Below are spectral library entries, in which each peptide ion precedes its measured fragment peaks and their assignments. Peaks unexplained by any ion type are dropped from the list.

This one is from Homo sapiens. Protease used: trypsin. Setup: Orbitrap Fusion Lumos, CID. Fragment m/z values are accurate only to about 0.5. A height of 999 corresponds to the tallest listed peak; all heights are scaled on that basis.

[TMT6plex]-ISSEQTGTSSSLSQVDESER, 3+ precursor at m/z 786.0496
391.2	440	y3
517.3	343	b3
520.3	200	y4
560.9	138	b9(2+)
595.4	232	b10-H2O(2+)
635.3	663	y5
638.8	280	b11-H2O(2+)
695.4	832	b12-H2O(2+)
704.4	137	b12(2+)
734.4	427	y6
739.0	111	b13-H2O(2+)
747.8	350	b13(2+)
803.0	118	b14-H2O(2+)
852.5	156	b15-H2O(2+)
861.5	932	b15(2+)
862.4	357	y7
919.0	136	b16(2+)
931.5	148	y8-H2O
949.5	999	y8
974.5	170	b17-H2O(2+)
983.5	345	b17(2+)
1033.6	142	b8
1062.5	203	y9
1091.5	107	b19(2+)
1120.7	141	b9
1149.6	148	y10
1407.7	107	b12
Estimated confidence: firm

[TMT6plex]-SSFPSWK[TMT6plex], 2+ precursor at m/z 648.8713
317.2	77	b1
376.3	238	a2 or y1
404.3	192	b2
523.3	206	a3
533.3	106	b3-H2O
551.3	586	b3
562.4	95	y2
632.3	75	y3-NH3
639.9	496	parent-H2O(2+)
735.4	95	b5
746.5	999	y4
893.6	245	y5
921.5	94	b6
980.5	195	y6
Estimated confidence: firm

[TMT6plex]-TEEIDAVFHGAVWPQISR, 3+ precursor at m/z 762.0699
576.1	630	y10(2+)
589.4	88	b3
600.4	548	y5
601.4	168	y5+i
636.6	508	b9(2+)
649.7	180	y11(2+)
665.2	649	b10(2+)
700.7	999	b11(2+)
734.8	463	y13(2+)
750.2	590	b12(2+)
786.5	498	y6
787.5	308	y6+i
817.5	403	b5
818.4	201	b5+i
842.9	113	b13(2+)
885.6	322	y7
888.5	232	b6
889.5	163	b6+i
955.7	87	b15(2+)
956.6	205	y8
987.6	481	b7
988.6	284	b7+i
1012.4	86	b16(2+)
1013.7	889	y9
1134.7	495	b8
1150.7	178	y10
Estimated confidence: firm

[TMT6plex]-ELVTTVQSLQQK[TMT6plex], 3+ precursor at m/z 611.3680
316.7	74	y3(2+)
376.3	534	y1
377.3	52	y1+i
416.8	73	y5(2+)
427.9	216	b6-H2O(2+)
436.9	145	b6(2+)
480.8	74	y6(2+)
500.9	64	b7(2+)
504.4	573	y2
530.3	59	y7(2+)
535.4	472	b8-H2O(2+)
544.4	294	b8(2+)
571.5	78	b3
592.0	999	b9-H2O(2+)
632.5	567	y3
656.0	53	b10-H2O(2+)
665.0	51	b10(2+)
729.0	391	b11(2+)
745.5	83	y4
755.5	54	b5-H2O
773.6	73	b5
832.6	101	y5
872.7	226	b6
960.7	52	y6
1000.7	151	b7
1069.7	107	b8-H2O
1087.7	55	b8
1200.8	74	b9
Estimated confidence: firm

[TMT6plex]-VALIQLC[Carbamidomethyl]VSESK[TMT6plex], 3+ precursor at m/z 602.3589
329.2	43	b1
376.3	752	y1
434.3	225	b6(2+)
463.3	811	y2
464.4	40	y2+i
513.4	65	b3
514.4	332	b7(2+)
526.2	57	y7(2+)
563.9	999	b8(2+)
574.4	104	y3-H2O
590.4	296	y8(2+)
592.4	197	y3
607.4	43	b9(2+)
626.5	95	b4
661.4	170	y4-H2O
663.0	565	b10-H2O(2+)
671.9	136	b10(2+)
679.4	532	y4
706.5	93	b11-H2O(2+)
715.6	929	b11(2+)
754.5	185	b5
778.5	89	y5
867.6	203	b6
1027.7	97	b7
1126.7	86	b8
Estimated confidence: firm